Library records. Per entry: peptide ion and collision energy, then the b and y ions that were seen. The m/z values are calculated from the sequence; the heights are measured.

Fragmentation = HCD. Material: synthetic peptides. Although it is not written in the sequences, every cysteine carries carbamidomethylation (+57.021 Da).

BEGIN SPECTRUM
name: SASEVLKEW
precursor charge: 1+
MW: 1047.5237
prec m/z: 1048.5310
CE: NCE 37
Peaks
(159.076,51) b2|(205.097,7) y1
(246.108,37) b3|(334.140,5) y2
(375.151,100) b4|(462.235,23) y3
(474.219,29) b5|(844.441,11) b8
END SPECTRUM

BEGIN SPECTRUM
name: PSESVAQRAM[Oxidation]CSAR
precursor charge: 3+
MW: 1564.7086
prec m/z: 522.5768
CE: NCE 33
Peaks
(175.119,5) y1|(185.092,14) b2
(314.135,3) b3|(401.167,3) b4
(434.200,1) y7^2+|(493.219,2) y4
(498.229,3) y8^2+|(533.748,17) y9^2+
(583.282,9) y10^2+|(626.798,32) y11^2+
(691.319,39) y12^2+|(711.291,2) y6
(734.835,100) y13^2+
END SPECTRUM

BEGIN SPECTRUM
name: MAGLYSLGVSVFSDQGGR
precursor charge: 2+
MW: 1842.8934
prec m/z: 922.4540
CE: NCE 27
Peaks
(203.085,5) b2|(260.106,19) b3
(289.162,4) y3|(373.190,16) b4
(417.220,12) y4|(532.247,5) y5
(536.254,7) b5|(611.315,2) y12^2+
(619.279,10) y6|(623.286,5) b6
(736.370,7) b7|(766.348,28) y7
(793.391,3) b8|(856.934,3) y17^2+
(865.416,16) y8|(892.460,7) b9
(952.448,70) y9|(1051.517,24) y10
(1108.538,100) y11|(1221.622,28) y12
(1308.654,57) y13|(1471.718,34) y14
END SPECTRUM

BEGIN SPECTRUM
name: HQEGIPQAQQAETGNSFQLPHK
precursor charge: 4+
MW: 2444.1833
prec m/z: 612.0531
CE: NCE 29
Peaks
(147.113,4) y1|(266.125,8) b2
(284.172,4) y2|(331.666,3) b6^2+
(381.224,32) y3|(385.221,1) y6^2+
(395.167,3) b3|(395.696,6) b7^2+
(428.737,2) y7^2+|(431.214,7) b8^2+
(452.189,11) b4|(485.759,2) y8^2+
(494.309,8) y4|(514.270,3) y9^2+
(559.273,3) b10^2+|(564.793,9) y10^2+
(565.273,100) b5|(594.791,3) b11^2+
(595.296,3) y16^3+|(622.367,6) y5
(627.646,4) y17^3+|(629.315,5) y11^2+
(662.326,3) b6|(664.833,9) y12^2+
(665.341,8) y18^3+|(728.863,5) y13^2+
(769.436,9) y6|(790.384,14) b7
(792.892,2) y14^2+|(828.410,6) y15^2+
(856.468,8) y7|(861.421,10) b8
(970.510,4) y8|(989.480,4) b9
(1027.532,8) y9|(1128.580,8) y10
(1257.622,3) y11|(1328.659,3) y12
END SPECTRUM

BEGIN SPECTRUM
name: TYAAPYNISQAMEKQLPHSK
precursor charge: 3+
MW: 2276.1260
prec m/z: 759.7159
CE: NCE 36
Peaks
(147.113,7) y1|(234.145,11) y2
(265.118,100) b2|(336.155,68) b3
(371.204,12) y3|(407.193,3) b4
(468.257,68) y4|(581.341,12) y5
(692.356,12) y12^2+|(709.399,12) y6
(748.898,5) y13^2+|(805.920,8) y14^2+
(837.494,9) y7|(887.451,7) y15^2+
(935.978,21) y16^2+|(966.537,10) y8
(971.496,7) y17^2+|(1097.577,12) y9
(1168.614,14) y10|(1296.673,6) y11
(1383.705,21) y12
END SPECTRUM